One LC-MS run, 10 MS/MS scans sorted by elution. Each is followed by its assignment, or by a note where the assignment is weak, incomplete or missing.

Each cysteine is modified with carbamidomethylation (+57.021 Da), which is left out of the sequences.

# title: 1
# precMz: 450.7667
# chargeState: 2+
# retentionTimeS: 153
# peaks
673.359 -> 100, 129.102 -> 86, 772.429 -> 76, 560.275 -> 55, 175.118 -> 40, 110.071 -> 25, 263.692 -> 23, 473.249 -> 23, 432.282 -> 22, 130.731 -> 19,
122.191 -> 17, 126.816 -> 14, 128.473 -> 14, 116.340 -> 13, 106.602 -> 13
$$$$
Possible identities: {"KVLSNPSR": "confident"}
Peak assignments: 175.118 y1+; 473.249 y4+; 560.275 y5+; 673.359 y6+; 772.429 y7+

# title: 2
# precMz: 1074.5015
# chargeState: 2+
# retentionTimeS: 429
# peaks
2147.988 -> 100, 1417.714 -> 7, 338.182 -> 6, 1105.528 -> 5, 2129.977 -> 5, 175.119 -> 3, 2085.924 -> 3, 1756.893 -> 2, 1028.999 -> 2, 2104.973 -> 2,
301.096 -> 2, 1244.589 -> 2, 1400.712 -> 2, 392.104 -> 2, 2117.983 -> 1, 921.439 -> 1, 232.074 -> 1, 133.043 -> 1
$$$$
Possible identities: {"ACCPLEGVRPSPQQTEYR": "probable"}
Peak assignments: 175.119 y1+; 338.182 y2+; 921.439 y7+; 1105.528 y9+; 1417.714 y12+; 1756.893 y15+; 232.074 b2+; 392.104 b3+; 1244.589 y10-NH3+; 2147.988 precursor+; 133.043 immonium C(cam)

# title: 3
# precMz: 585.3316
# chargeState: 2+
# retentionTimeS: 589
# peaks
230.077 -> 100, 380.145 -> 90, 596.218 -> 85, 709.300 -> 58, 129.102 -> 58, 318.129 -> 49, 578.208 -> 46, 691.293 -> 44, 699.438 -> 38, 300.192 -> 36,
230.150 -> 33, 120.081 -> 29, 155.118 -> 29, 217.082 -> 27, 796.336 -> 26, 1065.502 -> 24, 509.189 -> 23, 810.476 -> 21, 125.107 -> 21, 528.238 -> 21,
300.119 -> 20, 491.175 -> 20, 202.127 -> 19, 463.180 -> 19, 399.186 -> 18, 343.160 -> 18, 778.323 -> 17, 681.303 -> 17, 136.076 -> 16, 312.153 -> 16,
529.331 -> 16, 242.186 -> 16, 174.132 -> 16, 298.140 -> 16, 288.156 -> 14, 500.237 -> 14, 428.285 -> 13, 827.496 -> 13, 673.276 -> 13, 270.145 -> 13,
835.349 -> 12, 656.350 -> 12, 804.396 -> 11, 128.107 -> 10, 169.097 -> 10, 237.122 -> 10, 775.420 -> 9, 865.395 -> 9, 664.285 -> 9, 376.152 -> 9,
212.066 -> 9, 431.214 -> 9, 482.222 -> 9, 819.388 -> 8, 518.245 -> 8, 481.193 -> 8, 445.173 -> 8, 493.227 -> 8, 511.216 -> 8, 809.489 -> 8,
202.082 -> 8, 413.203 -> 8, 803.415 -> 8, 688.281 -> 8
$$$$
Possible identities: no reliable match

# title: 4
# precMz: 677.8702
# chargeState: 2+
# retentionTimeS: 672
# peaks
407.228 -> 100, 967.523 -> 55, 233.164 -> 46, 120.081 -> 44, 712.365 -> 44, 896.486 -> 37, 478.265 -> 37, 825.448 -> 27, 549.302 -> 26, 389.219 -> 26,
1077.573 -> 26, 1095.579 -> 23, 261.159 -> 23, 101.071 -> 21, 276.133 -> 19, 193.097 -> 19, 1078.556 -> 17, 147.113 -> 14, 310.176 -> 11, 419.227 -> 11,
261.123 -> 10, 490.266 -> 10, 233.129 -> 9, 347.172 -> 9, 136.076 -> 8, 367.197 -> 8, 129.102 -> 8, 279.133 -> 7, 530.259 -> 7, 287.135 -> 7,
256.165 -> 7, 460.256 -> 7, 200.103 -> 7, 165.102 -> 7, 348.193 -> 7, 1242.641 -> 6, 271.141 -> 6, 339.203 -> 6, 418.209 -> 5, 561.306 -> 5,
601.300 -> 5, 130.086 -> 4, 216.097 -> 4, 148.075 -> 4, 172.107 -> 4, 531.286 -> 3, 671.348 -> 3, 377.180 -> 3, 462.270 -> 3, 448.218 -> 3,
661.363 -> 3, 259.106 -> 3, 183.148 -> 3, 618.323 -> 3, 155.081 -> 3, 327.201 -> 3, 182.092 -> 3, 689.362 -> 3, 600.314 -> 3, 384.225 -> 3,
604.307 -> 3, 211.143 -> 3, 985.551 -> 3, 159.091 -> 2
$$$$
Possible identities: unassigned

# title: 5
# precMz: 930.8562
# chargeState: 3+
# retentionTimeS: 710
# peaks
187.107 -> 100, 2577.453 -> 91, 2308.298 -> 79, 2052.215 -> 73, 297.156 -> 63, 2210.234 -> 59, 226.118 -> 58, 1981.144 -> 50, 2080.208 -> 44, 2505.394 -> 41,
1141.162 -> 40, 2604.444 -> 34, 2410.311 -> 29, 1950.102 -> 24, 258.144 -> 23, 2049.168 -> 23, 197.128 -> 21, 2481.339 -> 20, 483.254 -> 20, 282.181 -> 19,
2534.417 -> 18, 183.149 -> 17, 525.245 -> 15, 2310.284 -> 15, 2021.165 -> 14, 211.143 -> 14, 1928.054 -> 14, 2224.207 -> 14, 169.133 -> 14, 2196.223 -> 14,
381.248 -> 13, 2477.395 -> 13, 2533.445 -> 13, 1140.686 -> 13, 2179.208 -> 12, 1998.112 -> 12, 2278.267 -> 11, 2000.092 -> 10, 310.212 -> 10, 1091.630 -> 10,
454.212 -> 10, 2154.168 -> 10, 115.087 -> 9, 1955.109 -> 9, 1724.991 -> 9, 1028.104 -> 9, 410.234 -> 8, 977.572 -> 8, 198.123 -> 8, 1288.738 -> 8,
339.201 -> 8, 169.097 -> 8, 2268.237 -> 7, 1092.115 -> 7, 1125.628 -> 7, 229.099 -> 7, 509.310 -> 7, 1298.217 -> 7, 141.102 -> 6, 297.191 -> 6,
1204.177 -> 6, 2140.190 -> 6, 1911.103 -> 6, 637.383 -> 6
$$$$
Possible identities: no peptide assigned

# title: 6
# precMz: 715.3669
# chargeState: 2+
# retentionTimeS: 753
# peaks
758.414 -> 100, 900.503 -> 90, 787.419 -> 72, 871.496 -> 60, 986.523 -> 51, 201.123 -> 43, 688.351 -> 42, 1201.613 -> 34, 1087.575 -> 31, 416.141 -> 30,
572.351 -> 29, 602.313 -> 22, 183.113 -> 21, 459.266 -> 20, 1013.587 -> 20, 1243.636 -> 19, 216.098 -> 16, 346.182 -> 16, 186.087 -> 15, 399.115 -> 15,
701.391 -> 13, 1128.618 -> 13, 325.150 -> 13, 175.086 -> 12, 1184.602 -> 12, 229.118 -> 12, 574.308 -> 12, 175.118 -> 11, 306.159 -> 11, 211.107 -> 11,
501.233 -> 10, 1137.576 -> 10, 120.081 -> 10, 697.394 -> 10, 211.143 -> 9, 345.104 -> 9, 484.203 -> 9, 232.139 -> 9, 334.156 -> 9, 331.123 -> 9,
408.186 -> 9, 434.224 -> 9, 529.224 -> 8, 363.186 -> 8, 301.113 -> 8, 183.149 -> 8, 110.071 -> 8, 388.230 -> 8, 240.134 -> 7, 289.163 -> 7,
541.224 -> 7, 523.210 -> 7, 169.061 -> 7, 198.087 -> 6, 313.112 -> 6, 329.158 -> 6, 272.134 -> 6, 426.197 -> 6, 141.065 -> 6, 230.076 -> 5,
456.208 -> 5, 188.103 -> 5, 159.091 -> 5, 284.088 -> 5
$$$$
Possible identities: {"EVNTDLGELLNGR": "confident"}
Peak assignments: 175.118 y1+; 232.139 y2+; 346.182 y3+; 459.266 y4+; 572.351 y5+; 701.391 y6+; 758.414 y7+; 871.496 y8+; 986.523 y9+; 1087.575 y10+; 1201.613 y11+; 229.118 b2+; 329.158 y3-NH3+; 211.107 b2-H2O+; 325.150 b3-H2O+; 426.197 b4-H2O+; 541.224 b5-H2O+; 201.123 a2+; 188.103 internal NT-CO; 198.087 internal NT-H2O; 216.098 internal NT; 313.112 internal NTD-H2O; 331.123 internal NTD

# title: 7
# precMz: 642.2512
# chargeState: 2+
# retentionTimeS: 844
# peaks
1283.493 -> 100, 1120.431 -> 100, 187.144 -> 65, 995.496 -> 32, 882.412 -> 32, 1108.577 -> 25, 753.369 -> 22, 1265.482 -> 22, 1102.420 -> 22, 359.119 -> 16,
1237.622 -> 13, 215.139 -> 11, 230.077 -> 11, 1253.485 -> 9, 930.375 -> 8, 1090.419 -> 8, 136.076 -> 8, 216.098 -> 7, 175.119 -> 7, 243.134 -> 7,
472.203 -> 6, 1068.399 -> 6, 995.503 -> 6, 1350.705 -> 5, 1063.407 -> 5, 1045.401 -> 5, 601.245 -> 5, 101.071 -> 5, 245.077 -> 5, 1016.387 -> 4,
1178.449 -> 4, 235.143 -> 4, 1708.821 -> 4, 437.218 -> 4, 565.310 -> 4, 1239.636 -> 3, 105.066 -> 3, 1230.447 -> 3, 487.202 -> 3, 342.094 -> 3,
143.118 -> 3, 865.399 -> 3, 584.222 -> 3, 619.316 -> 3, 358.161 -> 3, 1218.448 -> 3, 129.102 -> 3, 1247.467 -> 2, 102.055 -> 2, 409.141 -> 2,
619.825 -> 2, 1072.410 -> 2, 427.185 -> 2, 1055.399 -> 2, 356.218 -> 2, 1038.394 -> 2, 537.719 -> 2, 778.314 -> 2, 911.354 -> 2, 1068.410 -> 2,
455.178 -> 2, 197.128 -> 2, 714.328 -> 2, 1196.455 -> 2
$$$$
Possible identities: not identified

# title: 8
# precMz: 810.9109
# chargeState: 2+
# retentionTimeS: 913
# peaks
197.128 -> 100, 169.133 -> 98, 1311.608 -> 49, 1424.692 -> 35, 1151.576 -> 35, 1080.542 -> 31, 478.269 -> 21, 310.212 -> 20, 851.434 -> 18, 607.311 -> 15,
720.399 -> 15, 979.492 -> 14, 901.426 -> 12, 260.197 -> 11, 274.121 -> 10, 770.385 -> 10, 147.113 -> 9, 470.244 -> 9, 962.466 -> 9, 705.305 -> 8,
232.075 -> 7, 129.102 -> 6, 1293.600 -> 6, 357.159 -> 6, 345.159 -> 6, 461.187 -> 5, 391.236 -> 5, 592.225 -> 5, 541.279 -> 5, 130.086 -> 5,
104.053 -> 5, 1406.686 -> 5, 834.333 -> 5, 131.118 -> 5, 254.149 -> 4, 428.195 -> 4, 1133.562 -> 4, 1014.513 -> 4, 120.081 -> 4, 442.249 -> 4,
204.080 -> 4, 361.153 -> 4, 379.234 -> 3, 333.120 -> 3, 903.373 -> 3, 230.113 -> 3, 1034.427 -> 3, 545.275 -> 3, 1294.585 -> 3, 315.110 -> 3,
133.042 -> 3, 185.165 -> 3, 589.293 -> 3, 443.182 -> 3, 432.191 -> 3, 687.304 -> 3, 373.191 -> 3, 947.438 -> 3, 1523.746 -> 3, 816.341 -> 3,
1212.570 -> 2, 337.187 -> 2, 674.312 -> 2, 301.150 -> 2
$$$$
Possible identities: {"PVICATQMLESMIK": "probable"}
Peak assignments: 147.113 y1+; 260.197 y2+; 391.236 y3+; 478.269 y4+; 607.311 y5+; 720.399 y6+; 851.434 y7+; 979.492 y8+; 1080.542 y9+; 1151.576 y10+; 1311.608 y11+; 1424.692 y12+; 197.128 b2+; 310.212 b3+; 470.244 b4+; 541.279 b5+; 770.385 b7+; 901.426 b8+; 1014.513 b9+; 129.102 y1-H2O+; 130.086 y1-NH3+; 962.466 y8-NH3+; 1133.562 y10-H2O+; 1293.600 y11-H2O+; 1294.585 y11-NH3+; 1406.686 y12-H2O+; 1212.570 b11-H2O+; 169.133 a2+; 442.249 a4+; 204.080 internal CA-CO; 230.113 internal TQ; 232.075 internal CA; 274.121 internal IC; 301.150 internal ATQ; 315.110 internal CAT-H2O; 333.120 internal CAT; 345.159 internal ICA; 361.153 internal TQM; 373.191 internal VIC; 432.191 internal ATQM; 104.053 immonium M; 133.042 immonium C(cam)

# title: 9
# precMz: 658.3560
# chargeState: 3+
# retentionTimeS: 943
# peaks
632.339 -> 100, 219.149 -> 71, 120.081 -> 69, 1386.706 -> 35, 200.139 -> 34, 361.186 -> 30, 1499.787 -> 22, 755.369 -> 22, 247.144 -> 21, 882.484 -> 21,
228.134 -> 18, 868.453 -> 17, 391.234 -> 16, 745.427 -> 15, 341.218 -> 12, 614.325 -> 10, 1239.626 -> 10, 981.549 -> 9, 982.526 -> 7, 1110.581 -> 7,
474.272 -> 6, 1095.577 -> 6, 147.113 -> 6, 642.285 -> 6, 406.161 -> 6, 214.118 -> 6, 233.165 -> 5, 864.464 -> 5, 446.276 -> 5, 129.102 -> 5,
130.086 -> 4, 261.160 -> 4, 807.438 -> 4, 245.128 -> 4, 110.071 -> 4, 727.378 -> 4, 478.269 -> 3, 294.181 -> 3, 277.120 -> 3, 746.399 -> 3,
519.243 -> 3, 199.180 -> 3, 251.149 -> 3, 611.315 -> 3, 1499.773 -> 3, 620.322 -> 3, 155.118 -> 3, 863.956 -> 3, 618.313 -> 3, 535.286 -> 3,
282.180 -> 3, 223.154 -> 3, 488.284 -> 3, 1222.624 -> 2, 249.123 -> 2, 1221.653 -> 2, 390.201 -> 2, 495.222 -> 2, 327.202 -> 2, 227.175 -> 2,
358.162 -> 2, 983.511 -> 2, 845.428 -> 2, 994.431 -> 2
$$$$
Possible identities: no confident match

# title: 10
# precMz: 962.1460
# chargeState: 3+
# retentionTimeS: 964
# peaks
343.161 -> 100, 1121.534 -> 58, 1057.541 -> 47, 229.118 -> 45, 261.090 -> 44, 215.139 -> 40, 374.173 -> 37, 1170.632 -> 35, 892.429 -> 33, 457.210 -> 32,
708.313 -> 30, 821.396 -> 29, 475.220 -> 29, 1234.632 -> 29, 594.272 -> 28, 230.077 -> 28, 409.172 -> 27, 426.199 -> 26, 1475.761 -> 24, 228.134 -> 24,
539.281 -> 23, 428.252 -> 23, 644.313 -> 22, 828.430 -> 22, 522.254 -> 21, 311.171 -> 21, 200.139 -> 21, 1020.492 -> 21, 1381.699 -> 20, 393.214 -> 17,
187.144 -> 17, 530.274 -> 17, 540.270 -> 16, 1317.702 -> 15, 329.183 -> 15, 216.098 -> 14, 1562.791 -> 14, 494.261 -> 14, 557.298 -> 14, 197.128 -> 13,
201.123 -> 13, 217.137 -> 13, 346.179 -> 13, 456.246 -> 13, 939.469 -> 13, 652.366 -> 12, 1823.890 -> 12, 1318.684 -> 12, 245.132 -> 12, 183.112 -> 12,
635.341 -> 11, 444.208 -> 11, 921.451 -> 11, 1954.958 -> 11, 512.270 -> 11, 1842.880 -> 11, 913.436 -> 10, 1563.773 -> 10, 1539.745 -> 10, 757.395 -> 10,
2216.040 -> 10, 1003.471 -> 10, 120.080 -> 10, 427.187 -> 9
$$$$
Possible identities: {"LDNLTLMEINTSGTFLTQALNHM(+15.99)YK": "confident"}
Peak assignments: 457.210 y3+; 594.272 y4+; 708.313 y5+; 821.396 y6+; 892.429 y7+; 1020.492 y8+; 1121.534 y9+; 1234.632 y10+; 1381.699 y11+; 1539.745 y13+; 921.451 y16++; 1954.958 y17+; 229.118 b2+; 343.161 b3+; 456.246 b4+; 557.298 b5+; 393.214 y3-CH4SO+; 530.274 y4-CH4SO+; 644.313 y5-CH4SO+; 757.395 y6-CH4SO+; 828.430 y7-CH4SO+; 1003.471 y8-NH3+; 1057.541 y9-CH4SO+; 1170.632 y10-CH4SO+; 1317.702 y11-CH4SO+; 1475.761 y13-CH4SO+; 1562.791 y14-CH4SO+; 1823.890 y16-H2O+; 539.281 b5-H2O+; 540.270 b5-NH3+; 652.366 b6-H2O+; 913.436 b8-NH3+; 201.123 a2+; 428.252 a4+; 187.144 internal LT-CO; 197.128 internal LT-H2O; 200.139 internal NL-CO; 215.139 internal LT; 216.098 internal NT; 217.137 internal LM-CO; 228.134 internal NL; 230.077 internal DN; 245.132 internal LM; 261.090 internal ME; 311.171 internal NLT-H2O; 329.183 internal NLT; 346.179 internal TLM; 374.173 internal LME; 444.208 internal DNLT; 475.220 internal TLME; 120.080 immonium F

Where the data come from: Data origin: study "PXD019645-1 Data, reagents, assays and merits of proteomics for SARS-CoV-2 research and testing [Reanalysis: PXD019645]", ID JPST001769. Cell line proteomes, likely fractionated for deep coverage and in part stable isotope labelled; LC-MS/MS on Orbitrap Fusion Lumos; reprocessed with MaxQuant. The enzyme used for digestion was trypsin. Note that the instrument was Orbitrap Fusion Lumos.